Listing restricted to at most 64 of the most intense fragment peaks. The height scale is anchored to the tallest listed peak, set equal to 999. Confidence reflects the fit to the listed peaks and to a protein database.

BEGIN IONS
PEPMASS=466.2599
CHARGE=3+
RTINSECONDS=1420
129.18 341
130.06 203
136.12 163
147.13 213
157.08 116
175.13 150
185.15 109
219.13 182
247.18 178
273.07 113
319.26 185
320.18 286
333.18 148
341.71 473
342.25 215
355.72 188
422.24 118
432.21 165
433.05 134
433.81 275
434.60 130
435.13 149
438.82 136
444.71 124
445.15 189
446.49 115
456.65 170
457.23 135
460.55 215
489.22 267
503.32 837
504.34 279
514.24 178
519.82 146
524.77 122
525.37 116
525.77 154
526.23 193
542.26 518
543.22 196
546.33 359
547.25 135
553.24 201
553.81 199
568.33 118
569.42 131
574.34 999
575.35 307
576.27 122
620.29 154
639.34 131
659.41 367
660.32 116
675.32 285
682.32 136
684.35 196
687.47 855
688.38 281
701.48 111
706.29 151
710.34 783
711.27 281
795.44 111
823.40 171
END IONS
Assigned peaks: [(175.13, "y(1)"), (503.32, "y(5)"), (574.34, "y(6)"), (687.47, "y(7)"), (542.26, "b(5)"), (639.34, "b(6)"), (320.18, "b(6)^2"), (710.34, "b(7)"), (355.72, "b(7)^2"), (823.40, "b(8)"), (519.82, "b(11)^2"), (157.08, "y(1)-H2O"), (342.25, "y(3)-NH3"), (546.33, "b(12)-H2O^2"), (514.24, "a(5)"), (460.55, "precursor-H2O^3"), (504.34, "y(5) M+1"), (543.22, "b(5) M+1"), (575.35, "y(6) M+1"), (688.38, "y(7) M+1"), (711.27, "b(7) M+1")]
Candidates, best first:
  AAERNPALAGSAIR | 0.99
PTMs: none; From protein: Paternally-expressed gene 3 protein (PEG3, Q9GZU2); Residues whose order the peaks leave open: A1-N5, G10-S11, A12-I13

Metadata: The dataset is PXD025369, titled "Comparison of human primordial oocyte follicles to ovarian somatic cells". Sample: Homo sapiens. The sample: clinical group: ovarian surgery patients. The digest was prepared with trypsin. Instrument = Orbitrap Eclipse; fragmentation = HCD. Fragment masses are of low resolution, good to about 0.5 m/z.